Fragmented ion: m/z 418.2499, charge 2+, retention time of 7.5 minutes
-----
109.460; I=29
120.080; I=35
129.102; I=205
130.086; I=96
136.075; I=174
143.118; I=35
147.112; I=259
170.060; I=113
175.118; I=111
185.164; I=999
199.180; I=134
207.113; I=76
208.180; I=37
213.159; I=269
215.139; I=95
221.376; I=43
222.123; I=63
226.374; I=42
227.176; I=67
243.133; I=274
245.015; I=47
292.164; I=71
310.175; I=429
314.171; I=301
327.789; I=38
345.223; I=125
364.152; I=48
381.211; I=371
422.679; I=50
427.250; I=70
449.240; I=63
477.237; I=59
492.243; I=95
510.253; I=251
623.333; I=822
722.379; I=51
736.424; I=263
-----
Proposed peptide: VLIEAYK
Posterior probability: 0.85
Next best: VILEAYK (confidence 0.10)
I/L variants: identical fragment masses.
Modified residues: none; Formula: C40H66N8O11; Theoretical neutral mass: 834.4851 Da; Error: +0.2 ppm; Matched intensity: 84%; Cleavages seen: 6 of 6; Precursor neutral mass: 834.485 Da; Residues whose order the peaks leave open: none
Annotation (top candidate): 185.164 [a2], 623.333 [y5], 310.175 [y2], 381.211 [y3], 314.171 [internal IEA], 243.133 [internal IE], 213.159 [b2], 736.424 [y6], 147.112 [y1], 510.253 [y4], 129.102 [y1-H2O], 136.075 [Y immonium], 199.180 [internal LI-CO], 130.086 [y1-NH3], 215.139 [internal IE-CO], 492.243 [y4-H2O], 292.164 [y2-H2O], 427.250 [internal LIEA], 227.176 [internal LI], 364.152 [internal EAY]

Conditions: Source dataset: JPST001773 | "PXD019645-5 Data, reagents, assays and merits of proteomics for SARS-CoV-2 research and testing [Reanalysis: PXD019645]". Enzyme used for proteolysis: trypsin. Instrument = Orbitrap Fusion Lumos.